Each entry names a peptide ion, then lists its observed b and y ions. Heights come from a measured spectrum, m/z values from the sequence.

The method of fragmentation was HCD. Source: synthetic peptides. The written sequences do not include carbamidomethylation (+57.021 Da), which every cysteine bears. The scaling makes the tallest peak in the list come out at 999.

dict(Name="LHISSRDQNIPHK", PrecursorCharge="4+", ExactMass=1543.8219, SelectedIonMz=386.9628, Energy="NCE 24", peaks=[(526.268,999,"b9(2+)"),(381.224,819,"y3"),(251.150,442,"b2"),(469.246,342,"b8(2+)"),(591.305,277,"y10(2+)"),(477.920,270,"y12(3+)"),(284.172,174,"y2"),(147.113,166,"y1"),(191.116,130,"y3(2+)"),(364.234,123,"b3"),(432.234,92,"y11(3+)"),(405.217,69,"b7(2+)"),(647.847,46,"y11(2+)"),(368.709,41,"y6(2+)")])

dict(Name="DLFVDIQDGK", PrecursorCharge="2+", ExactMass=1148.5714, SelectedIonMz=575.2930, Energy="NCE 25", peaks=[(774.399,999,"y7"),(921.468,982,"y8"),(675.331,980,"y6"),(229.118,651,"b2"),(376.187,466,"b3"),(461.237,370,"y8(2+)"),(560.304,155,"y5"),(447.220,112,"y4"),(319.161,89,"y3"),(475.255,85,"b4"),(204.134,61,"y2"),(590.282,34,"b5"),(703.366,22,"b6"),(387.703,14,"y7(2+)"),(517.779,10,"y9(2+)"),(147.113,8,"y1"),(831.425,7,"b7"),(946.452,7,"b8")])

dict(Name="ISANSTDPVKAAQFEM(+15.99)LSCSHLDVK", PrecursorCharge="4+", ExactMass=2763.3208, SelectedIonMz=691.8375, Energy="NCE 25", peaks=[(692.680,999,"y18(3+)"),(884.419,529,"y24(3+)"),(885.431,355,"b9"),(855.409,304,"y23(3+)"),(246.181,251,"y2"),(201.123,244,"b2"),(831.730,125,"y22(3+)"),(793.716,104,"y21(3+)"),(147.113,64,"y1"),(840.390,53,"b23(3+)"),(764.705,50,"y20(3+)"),(945.446,49,"y8"),(603.286,48,"y10(2+)"),(741.342,42,"y12(2+)"),(858.414,38,"y7"),(1038.516,35,"y18(2+)"),(689.310,33,"b7"),(876.408,33,"y15(2+)"),(473.227,29,"y8(2+)"),(473.235,29,"b5"),(667.808,26,"y11(2+)"),(731.022,26,"y19(3+)"),(361.208,23,"y3"),(627.306,22,"y16(3+)"),(272.160,21,"b3"),(386.203,19,"b4"),(642.333,18,"b13(2+)")])

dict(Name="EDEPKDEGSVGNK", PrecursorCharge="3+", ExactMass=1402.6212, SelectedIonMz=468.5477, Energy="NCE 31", peaks=[(318.177,999,"y3"),(515.762,973,"y10(2+)"),(417.246,518,"y4"),(561.299,345,"y6"),(805.369,264,"y8"),(504.278,264,"y5"),(467.235,208,"y9(2+)"),(147.113,181,"y1"),(245.077,156,"b2"),(261.156,130,"y2"),(637.797,105,"y12(2+)"),(209.126,104,"y4(2+)"),(690.342,75,"y7"),(252.642,42,"y5(2+)"),(933.464,37,"y9"),(580.283,20,"y11(2+)"),(1030.516,8,"y10"),(843.337,7,"b7"),(281.153,7,"y6(2+)"),(599.267,7,"b5"),(374.119,7,"b3")])